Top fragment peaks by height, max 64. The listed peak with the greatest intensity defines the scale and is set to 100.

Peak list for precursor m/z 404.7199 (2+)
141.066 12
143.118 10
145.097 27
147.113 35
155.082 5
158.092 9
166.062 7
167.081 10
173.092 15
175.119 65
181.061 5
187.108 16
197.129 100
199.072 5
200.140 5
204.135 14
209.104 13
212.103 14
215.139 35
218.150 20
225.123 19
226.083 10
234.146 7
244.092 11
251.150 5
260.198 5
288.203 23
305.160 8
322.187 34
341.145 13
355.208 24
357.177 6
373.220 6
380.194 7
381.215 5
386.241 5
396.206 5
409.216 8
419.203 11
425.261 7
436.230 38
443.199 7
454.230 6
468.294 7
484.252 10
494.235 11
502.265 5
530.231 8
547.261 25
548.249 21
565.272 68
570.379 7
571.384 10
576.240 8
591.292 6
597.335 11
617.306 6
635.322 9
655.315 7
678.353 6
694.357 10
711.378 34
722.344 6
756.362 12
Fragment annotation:
147.11 → y1
218.15 → y2
355.21 → y3
468.29 → y4
711.38 → y6
341.15 → b3
454.23 → b4
591.29 → b5
200.14 → y2-18
694.36 → y6-17
396.21 → prec-17^2+
Top hit: PQDLHAK, probability 0.99
Modified residues: none; Elemental formula: C35H57N11O11; Calculated mass: 807.4239 Da; Error: +1.7 ppm; Matched intensity: 17%; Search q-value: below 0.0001; Protein: Zinc finger protein 385D (Zfp385d, A0ABK0LKB7); Species: Rattus norvegicus; Neutral mass: 807.425 Da; Residues the ladder does not order: Q2-D3

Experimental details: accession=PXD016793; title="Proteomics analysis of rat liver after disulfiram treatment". Sample species: Rattus norvegicus. Sample details: strain: Sprague-Dawley; material: liver; treatment: none (standard diet alone); dose: 0 mg/kg body weight; medium: standard diet; time: 12 weeks. The proteins underwent trypsin digestion. The mass spectrometer used was Q Exactive, with HCD as the fragmentation method.